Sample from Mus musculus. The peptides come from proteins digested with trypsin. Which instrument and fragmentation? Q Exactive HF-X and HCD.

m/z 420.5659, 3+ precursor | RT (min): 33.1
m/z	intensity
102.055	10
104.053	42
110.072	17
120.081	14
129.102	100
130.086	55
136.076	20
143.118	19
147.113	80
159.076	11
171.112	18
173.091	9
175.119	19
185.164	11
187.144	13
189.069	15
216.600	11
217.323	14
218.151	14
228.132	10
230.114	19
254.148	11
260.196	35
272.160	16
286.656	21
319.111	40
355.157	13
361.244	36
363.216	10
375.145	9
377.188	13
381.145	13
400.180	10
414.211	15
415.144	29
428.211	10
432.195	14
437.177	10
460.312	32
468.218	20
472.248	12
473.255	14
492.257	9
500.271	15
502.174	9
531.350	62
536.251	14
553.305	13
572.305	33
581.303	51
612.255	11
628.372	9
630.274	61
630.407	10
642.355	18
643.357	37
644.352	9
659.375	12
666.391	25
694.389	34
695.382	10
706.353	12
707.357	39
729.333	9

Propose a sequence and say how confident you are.
KSPDSDVAVTLK, 99%

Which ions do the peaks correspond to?
129.102 y1-H2O
130.086 y1-NH3
147.113 y1
254.148 int(AVT-H2O)
260.196 y2
272.160 int(AVT)
361.244 y3
415.144 int(PDSD)
428.211 b4
460.312 y4
531.350 y5
612.255 b6-H2O
630.274 b6
729.333 b7

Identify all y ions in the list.
y1, y2, y3, y4 and y5.

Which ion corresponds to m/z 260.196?
m/z 260.196 is y2: the last 2 residues (LK), charge 1+.